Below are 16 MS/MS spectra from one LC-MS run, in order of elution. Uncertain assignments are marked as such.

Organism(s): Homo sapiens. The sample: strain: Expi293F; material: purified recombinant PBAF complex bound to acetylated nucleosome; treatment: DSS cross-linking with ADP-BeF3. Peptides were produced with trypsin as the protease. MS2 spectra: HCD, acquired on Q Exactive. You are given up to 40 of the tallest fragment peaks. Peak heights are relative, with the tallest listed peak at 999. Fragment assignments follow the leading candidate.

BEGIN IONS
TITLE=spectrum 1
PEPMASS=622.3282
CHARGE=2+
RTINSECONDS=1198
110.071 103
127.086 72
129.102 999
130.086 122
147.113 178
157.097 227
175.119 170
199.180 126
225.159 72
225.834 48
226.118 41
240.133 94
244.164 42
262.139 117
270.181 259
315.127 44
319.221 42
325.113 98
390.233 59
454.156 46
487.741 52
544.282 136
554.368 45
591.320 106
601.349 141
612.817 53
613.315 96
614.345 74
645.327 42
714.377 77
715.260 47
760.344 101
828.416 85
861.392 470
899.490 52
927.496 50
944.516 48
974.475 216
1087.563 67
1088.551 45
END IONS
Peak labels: 147.113: y1; 262.139: y2; 390.233: y3; 760.344: y7; 861.392: y8; 974.475: y9; 487.741: y9++; 1087.563: y10; 544.282: y10++; 157.097: b2; 270.181: b3; 130.086: y1-NH3; 129.102: a2
Call: GVLLTDGS(-18.01)EKDK 45%; GVLLTDGSE(-18.01)KDK 30%; GVLLTD(-18.01)GSEKDK 10%; something else 15%
Protein match: SWI/SNF-related matrix-associated actin-dependent regulator of chromatin subfamily A member 4 (SMARCA4, P51532)

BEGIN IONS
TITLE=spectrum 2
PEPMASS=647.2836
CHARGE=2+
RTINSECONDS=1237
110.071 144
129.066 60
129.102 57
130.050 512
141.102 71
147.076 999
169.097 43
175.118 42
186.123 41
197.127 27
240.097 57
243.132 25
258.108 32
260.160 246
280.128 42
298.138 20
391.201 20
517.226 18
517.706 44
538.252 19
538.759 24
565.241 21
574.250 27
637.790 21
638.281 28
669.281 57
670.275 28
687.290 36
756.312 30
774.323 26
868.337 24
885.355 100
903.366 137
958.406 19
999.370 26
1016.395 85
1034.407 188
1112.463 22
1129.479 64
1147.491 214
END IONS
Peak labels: 147.076: y1; 260.160: y2; 391.201: y3; 258.108: b2; 687.290: b5; 774.323: b6; 903.366: b7; 1034.407: b8; 517.706: b8++; 1147.491: b9; 574.250: b9++; 129.066: y1-H2O; 130.050: y1-NH3; 243.132: y2-NH3; 240.097: b2-H2O; 669.281: b5-H2O; 756.312: b6-H2O; 885.355: b7-H2O; 1016.395: b8-H2O; 1129.479: b9-H2O; 565.241: b9-H2O++; 638.281: p-H2O++; 517.226: EK(+57.02)DS internal
Call: EQEK(+57.02)DSEMLQ 55%; EQE(+57.02)KDSEMLQ 10%; EQEKD(+57.02)SEMLQ 10%; something else 25%

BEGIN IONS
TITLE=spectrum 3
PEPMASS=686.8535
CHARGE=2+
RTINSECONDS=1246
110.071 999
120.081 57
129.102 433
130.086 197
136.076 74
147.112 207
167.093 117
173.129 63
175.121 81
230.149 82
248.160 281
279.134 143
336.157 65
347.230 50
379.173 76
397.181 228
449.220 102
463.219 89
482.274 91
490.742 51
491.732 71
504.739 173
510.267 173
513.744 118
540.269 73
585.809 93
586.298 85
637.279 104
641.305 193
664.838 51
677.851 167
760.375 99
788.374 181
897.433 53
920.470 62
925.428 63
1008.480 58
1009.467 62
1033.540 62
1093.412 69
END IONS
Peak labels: 147.112: y1; 248.160: y2; 347.230: y3; 585.809: y9++; 397.181: b3; 510.267: b4; 641.305: b5; 788.374: b6; 925.428: b7; 463.219: b7++; 513.744: b8++; 129.102: y1-H2O; 130.086: y1-NH3; 230.149: y2-H2O; 379.173: b3-H2O; 1008.480: b8-H2O; 504.739: b8-H2O++; 482.274: a4; 760.375: a6; 897.433: a7; 677.851: p-H2O++; 110.071: H immonium; 120.081: F immonium
Call: TTH(+57.02)LMFHTVTK 70%; (+57.02)-TTHLMFHTVTK 5%; something else 25%

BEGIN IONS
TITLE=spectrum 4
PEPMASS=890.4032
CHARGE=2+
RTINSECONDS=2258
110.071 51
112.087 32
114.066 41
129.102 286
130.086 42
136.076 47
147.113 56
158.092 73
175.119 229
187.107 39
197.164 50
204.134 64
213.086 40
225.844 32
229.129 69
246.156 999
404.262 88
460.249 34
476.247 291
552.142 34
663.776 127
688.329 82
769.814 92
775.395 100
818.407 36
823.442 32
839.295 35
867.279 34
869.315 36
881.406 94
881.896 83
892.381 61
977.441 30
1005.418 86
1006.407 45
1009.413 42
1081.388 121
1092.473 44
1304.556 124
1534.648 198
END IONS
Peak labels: 175.119: y1; 246.156: y2; 460.249: y4; 775.395: y7; 1092.473: y10; 1304.556: y12; 769.814: y14++; 476.247: b4; 688.329: b6; 1005.418: b9; 1534.648: b14; 158.092: y1-NH3; 229.129: y2-NH3; 881.406: p-H2O++; 881.896: p-NH3++; 187.107: VS internal; 213.086: PD internal; 112.087: R-NH3 immonium
Call: KIPDPDSDDVSEVDAR with a sodium ion in place of a proton (+21.982 Da) (unlocalised) 40%; something else 60%

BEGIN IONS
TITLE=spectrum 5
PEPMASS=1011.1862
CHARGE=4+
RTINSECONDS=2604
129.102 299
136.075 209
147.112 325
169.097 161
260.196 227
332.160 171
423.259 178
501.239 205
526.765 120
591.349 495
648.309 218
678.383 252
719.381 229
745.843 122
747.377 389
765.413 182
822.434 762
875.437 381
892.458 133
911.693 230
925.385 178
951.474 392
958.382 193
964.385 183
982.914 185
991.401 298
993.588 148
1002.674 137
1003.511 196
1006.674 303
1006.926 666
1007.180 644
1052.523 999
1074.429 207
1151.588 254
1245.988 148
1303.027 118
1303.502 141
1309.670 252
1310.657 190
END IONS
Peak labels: 147.112: y1; 260.196: y2; 423.259: y3; 591.349: y5; 678.383: y6; 765.413: y7; 822.434: y8; 951.474: y9; 1052.523: y10; 526.765: y10++; 1151.588: y11; 1309.670: y13; 501.239: b4; 648.309: b5; 747.377: b6; 875.437: b7; 745.843: b13++; 925.385: b16++; 982.914: b17++; 1245.988: b22++; 911.693: b24+++; 964.385: b26+++; 129.102: y1-H2O; 719.381: a6; 1006.926: p-NH3++++; 169.097: PA internal; 332.160: PAY internal; 136.075: Y immonium; 1007.180: p-NH3++++ M+1
Call: TRNEFVQKGEADDEDDDEDGQD(-18.01)NQGTVTEGSSPAYLK 30%; TRNEFVQKGEADDEDDDED(-18.01)GQDNQGTVTEGSSPAYLK 30%; TRNEFVQKGEADDEDDDE(-18.01)DGQDNQGTVTEGSSPAYLK 15%; TRNEFVQKGEADDEDDD(-18.01)EDGQDNQGTVTEGSSPAYLK 10%; something else 15%

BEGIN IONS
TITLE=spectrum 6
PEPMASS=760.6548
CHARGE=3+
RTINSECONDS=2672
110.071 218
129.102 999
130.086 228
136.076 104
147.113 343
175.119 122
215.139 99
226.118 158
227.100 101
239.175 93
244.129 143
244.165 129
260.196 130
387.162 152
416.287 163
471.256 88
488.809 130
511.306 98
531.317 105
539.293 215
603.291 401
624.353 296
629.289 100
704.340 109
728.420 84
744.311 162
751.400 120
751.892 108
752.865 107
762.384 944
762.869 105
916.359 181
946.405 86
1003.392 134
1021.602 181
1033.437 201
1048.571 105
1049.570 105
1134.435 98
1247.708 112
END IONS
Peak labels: 147.113: y1; 946.405: y10; 1033.437: y11; 387.162: b3; 629.289: b5; 744.311: b6; 916.359: b8; 1003.392: b9; 1134.435: b10; 129.102: y1-H2O; 130.086: y1-NH3
Call: RDDIEDGDSMISSATSDTGSAK + a sodium ion in place of a proton (+21.982 Da) (site open) 40%; something else 60%

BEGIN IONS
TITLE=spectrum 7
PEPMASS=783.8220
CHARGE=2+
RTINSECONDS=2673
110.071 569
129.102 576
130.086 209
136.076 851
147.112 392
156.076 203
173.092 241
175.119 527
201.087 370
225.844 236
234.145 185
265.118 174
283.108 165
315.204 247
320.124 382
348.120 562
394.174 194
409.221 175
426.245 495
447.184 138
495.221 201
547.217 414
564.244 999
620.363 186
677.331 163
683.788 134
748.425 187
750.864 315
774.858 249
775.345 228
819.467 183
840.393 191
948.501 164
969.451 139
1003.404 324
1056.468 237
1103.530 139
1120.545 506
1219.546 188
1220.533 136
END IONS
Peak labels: 147.112: y1; 234.145: y2; 394.174: y3; 495.221: y4; 564.244: y5; 677.331: y6; 840.393: y7; 1056.468: y9; 1219.546: y10; 683.788: y11++; 201.087: b2; 348.120: b3; 1003.404: b8; 129.102: y1-H2O; 130.086: y1-NH3; 547.217: y5-NH3; 447.184: b4-CH4SO; 173.092: a2; 320.124: a3; 136.076: Y immonium
Call: AEM(+15.99)YSEYLS(-18.01)TC(+57.02)SK 85%; something else 15%
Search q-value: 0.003 | Protein match: AT-rich interactive domain-containing protein 2 (ARID2, Q68CP9)

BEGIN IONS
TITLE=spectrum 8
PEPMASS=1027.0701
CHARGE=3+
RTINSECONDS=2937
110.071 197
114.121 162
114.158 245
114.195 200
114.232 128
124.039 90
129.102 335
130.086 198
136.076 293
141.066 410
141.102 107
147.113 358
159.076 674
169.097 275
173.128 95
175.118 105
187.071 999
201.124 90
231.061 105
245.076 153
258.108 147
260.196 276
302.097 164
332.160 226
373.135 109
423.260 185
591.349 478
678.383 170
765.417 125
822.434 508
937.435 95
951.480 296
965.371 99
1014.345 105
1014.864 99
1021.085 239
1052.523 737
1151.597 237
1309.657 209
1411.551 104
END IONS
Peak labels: 147.113: y1; 260.196: y2; 423.260: y3; 591.349: y5; 678.383: y6; 765.417: y7; 822.434: y8; 951.480: y9; 1052.523: y10; 1151.597: y11; 1309.657: y13; 937.435: y18++; 1411.551: y26++; 187.071: b2; 258.108: b3; 373.135: b4; 129.102: y1-H2O; 130.086: y1-NH3; 159.076: a2; 141.102: PA-CO internal; 169.097: PA internal; 173.128: TV-CO internal; 201.124: TV internal; 231.061: DD internal; 245.076: DE internal; 302.097: ADD internal; 332.160: PAY internal; 136.076: Y immonium
Call: GEADDEDDDEDGQDNQGTVTEGSSPAYLK with a sodium ion in place of a proton (+21.982 Da); the site is not settled 90%
Protein match: Protein polybromo-1 (PBRM1, Q86U86)

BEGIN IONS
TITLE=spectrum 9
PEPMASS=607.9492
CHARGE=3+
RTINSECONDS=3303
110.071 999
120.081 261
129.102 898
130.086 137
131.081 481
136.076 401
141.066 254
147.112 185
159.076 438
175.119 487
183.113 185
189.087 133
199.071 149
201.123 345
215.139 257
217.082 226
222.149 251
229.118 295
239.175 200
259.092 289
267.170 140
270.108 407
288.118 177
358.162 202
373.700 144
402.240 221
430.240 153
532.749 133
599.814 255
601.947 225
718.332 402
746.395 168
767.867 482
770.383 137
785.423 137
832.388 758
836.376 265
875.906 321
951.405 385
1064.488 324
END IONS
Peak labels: 147.112: y1; 836.376: y7; 951.405: y8; 1064.488: y9; 532.749: y9++; 718.332: y12++; 767.867: y13++; 832.388: y14++; 875.906: y15++; 159.076: b2; 288.118: b3; 129.102: y1-H2O; 130.086: y1-NH3; 141.066: b2-H2O; 270.108: b3-H2O; 131.081: a2; 601.947: p-H2O+++; 189.087: SE-CO internal; 199.071: SE-H2O internal; 201.123: EV-CO internal; 217.082: SE internal; 229.118: EV internal; 259.092: EE internal; 358.162: EVE internal; 136.076: Y immonium
Call: ASEVEEILDGN(-17.03)DEKYK 70%; something else 30%

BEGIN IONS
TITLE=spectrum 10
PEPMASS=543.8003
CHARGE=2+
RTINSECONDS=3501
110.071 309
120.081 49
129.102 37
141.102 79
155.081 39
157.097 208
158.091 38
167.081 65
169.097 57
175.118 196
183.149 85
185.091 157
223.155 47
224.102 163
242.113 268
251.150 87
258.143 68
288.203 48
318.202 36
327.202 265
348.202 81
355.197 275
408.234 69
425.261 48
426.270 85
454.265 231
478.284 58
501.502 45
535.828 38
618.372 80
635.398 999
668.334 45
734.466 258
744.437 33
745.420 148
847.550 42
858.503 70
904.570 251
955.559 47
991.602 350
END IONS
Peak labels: 175.118: y1; 288.203: y2; 745.420: y6; 858.503: y7; 955.559: y8; 478.284: y8++; 158.091: y1-NH3
Call: MPISLQ(+0.98)QIR 45%; MPISLQQ(+0.98)IR 40%; something else 15%
Protein match: Protein polybromo-1 (PBRM1, Q86U86)

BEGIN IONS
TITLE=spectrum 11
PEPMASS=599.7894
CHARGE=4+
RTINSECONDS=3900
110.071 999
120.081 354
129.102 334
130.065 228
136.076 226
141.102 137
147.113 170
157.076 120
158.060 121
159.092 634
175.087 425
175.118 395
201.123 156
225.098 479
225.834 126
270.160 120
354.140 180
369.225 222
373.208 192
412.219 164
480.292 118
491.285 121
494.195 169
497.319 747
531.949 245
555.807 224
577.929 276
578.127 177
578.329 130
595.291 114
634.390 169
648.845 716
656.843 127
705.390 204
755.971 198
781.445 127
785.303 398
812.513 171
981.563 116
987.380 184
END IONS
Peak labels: 147.113: y1; 497.319: y4; 781.445: y6; 981.563: y8; 491.285: y8++; 555.807: y9++; 648.845: y10++; 705.390: y11++; 225.098: b2; 354.140: b3; 785.303: b8; 987.380: b9; 494.195: b9++; 129.102: y1-H2O; 480.292: y4-NH3; 595.291: p-H2O++++; 201.123: SL internal; 110.071: H immonium; 120.081: F immonium; 159.092: W immonium
Call: SHEGTSGEW(+15.99)IWESLFHPPRK 90%
Protein match: AT-rich interactive domain-containing protein 2 (ARID2, Q68CP9)

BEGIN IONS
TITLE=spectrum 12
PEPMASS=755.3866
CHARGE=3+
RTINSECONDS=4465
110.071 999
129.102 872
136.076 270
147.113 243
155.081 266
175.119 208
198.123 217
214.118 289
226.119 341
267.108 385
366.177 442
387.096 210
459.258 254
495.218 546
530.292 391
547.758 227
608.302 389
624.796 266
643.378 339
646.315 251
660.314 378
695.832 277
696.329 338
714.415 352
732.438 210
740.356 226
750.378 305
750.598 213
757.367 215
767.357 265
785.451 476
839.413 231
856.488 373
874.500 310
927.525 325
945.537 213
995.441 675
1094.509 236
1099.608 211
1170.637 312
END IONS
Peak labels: no assignments
Call: no confident match

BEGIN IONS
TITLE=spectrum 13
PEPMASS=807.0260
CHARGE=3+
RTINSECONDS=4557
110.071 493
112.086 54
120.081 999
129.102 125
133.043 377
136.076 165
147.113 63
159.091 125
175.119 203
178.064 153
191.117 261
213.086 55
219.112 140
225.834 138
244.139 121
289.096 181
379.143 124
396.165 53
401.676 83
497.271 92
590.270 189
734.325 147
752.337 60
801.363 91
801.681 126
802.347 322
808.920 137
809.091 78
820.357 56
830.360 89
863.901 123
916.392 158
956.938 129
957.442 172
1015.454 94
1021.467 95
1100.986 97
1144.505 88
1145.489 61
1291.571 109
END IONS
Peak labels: 175.119: y1; 244.139: y2; 590.270: y5; 802.347: y7; 401.676: y7++; 916.392: y8; 1015.454: y9; 1144.505: y10; 1291.571: y11; 863.901: y15++; 956.938: y16++; 1100.986: y18++; 734.325: y18+++; 219.112: b2; 379.143: b3; 752.337: b12++; 191.117: a2; 213.086: PD internal; 289.096: C(+57.02)Q internal; 110.071: H immonium; 112.086: R-NH3 immonium; 120.081: F immonium; 133.043: C(cam) immonium; 159.091: W immonium; 957.442: y16++ M+1
Call: FAC(+57.02)QWLNAHFEVNPDC(+57.02)SVS(-18.01)R 80%; FAC(+57.02)QWLNAHFEVNPDC(+57.02)S(-18.01)VSR 5%
Protein match: AT-rich interactive domain-containing protein 2 (ARID2, Q68CP9)

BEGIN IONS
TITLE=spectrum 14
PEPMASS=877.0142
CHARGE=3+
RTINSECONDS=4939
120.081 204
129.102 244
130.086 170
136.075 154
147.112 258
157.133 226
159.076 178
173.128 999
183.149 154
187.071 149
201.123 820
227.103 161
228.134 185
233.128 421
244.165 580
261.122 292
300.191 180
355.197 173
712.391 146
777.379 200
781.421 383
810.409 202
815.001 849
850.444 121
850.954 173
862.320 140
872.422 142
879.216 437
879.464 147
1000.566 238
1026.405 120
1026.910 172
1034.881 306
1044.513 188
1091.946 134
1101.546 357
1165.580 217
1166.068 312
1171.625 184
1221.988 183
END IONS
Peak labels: 147.112: y1; 862.320: y15++; 1026.405: y18++; 1091.946: y19++; 1221.988: y21++; 187.071: b2; 129.102: y1-H2O; 130.086: y1-NH3; 261.122: y2-NH3; 159.076: a2; 120.081: F immonium; 136.075: Y immonium; 1026.910: y18++ M+1
Call: GEPYMSIQPAEDPDDYDDGFSMK with a sodium ion in place of a proton (+21.982 Da); the site is not settled 40%; something else 60%

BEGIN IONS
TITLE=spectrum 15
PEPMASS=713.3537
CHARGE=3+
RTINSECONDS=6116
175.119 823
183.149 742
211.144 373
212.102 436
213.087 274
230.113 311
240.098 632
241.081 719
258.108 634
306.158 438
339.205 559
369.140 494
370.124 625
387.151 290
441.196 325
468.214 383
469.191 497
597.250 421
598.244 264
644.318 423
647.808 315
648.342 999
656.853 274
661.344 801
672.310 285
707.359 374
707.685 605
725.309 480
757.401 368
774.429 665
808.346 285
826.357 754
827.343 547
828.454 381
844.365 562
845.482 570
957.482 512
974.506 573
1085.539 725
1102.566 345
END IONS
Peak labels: 175.119: y1; 306.158: y2; 661.344: y5; 774.429: y6; 974.506: y8; 1102.566: y9; 656.853: y11++; 258.108: b2; 387.151: b3; 826.357: b7; 644.318: y5-NH3; 757.401: y6-NH3; 957.482: y8-NH3; 1085.539: y9-NH3; 648.342: y11-NH3++; 240.098: b2-H2O; 241.081: b2-NH3; 369.140: b3-H2O; 370.124: b3-NH3; 469.191: b4-NH3; 597.250: b5-H2O; 725.309: b6-H2O; 808.346: b7-H2O; 230.113: a2; 707.685: p-NH3+++; 183.149: PL-CO internal; 211.144: PL internal; 212.102: QT(-18.01) internal; 339.205: PLQ internal
Call: QEEVEQT(-18.01)PLQEALNQLMR 75%; QEEVE(-18.01)QTPLQEALNQLMR 10%
Protein match: Bromodomain-containing protein 7 (BRD7, Q9NPI1)

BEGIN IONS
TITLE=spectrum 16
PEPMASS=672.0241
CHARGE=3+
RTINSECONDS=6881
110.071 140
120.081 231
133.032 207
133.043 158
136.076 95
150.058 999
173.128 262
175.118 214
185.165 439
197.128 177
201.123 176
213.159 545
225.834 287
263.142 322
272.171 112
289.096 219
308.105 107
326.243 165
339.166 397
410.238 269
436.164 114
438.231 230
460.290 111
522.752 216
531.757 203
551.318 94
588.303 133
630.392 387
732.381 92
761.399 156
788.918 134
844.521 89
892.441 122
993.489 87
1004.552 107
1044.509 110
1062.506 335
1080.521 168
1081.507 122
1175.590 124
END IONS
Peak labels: 175.118: y1; 460.290: y4; 630.392: y6; 844.521: y8; 1004.552: y9; 732.381: y13++; 788.918: y14++; 339.166: b3; 438.231: b4; 551.318: b5; 993.489: b9-NH3; 197.128: a2; 410.238: a4; 133.043: C(cam) immonium
Call: (-18.01)-ELNVITETQC(+57.02)TLGLTALR 40%; something else 60%